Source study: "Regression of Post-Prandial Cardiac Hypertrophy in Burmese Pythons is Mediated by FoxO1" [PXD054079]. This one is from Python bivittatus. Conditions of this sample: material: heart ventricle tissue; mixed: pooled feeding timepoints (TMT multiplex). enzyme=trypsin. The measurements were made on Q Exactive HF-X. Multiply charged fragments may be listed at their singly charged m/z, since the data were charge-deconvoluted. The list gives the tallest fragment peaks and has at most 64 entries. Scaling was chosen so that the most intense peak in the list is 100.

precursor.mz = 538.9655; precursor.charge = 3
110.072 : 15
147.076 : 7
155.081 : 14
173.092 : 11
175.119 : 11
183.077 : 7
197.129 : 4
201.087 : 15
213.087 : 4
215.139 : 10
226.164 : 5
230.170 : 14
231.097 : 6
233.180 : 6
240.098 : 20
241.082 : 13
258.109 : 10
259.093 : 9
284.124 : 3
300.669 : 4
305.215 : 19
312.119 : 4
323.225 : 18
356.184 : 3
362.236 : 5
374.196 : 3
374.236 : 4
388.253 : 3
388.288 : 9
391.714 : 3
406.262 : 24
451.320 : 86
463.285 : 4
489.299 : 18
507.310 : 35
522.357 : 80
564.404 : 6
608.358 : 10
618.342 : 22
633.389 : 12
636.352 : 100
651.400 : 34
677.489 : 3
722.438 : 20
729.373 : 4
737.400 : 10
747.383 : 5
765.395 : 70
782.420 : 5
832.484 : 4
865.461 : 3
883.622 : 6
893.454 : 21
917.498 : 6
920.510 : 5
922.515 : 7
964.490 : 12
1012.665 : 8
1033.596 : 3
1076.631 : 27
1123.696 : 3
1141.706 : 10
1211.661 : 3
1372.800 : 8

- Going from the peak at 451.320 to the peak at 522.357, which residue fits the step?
  The two peaks differ by 71.037; this matches alanine (A), residue mass 71.037.

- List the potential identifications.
  (+304.21)-TTEEQAEAK(+304.21)
Estimated confidence: 99%
Could also be: none in contention

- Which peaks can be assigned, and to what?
  173.092,internal-AE-CO
183.077,internal-AE-H2O
201.087,internal-AE
213.087,internal-TE-H2O
226.164,y(1)++
231.097,internal-TE
240.098,internal-EQ-H2O
241.082,internal-EE-H2O
258.109,internal-EQ
259.093,internal-EE
305.215,cleaved tag
406.262,b(1)
451.320,y(1)
489.299,b(2)-H2O
507.310,b(2)
522.357,y(2)
608.358,a(3)
618.342,b(3)-H2O
633.389,y(3)-H2O
636.352,b(3)
651.400,y(3)
722.438,y(4)
737.400,a(4)
747.383,b(4)-H2O
765.395,b(4)
832.484,y(5)-H2O
865.461,a(5)
893.454,b(5)
964.490,b(6)

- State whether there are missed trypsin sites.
  No missed sites.

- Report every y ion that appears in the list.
  y1, y2, y3 and y4.

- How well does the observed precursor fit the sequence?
  The calculated m/z is 538.9659, so the error is -0.7 ppm.

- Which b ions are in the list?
  b1, b2, b3, b4, b5 and b6.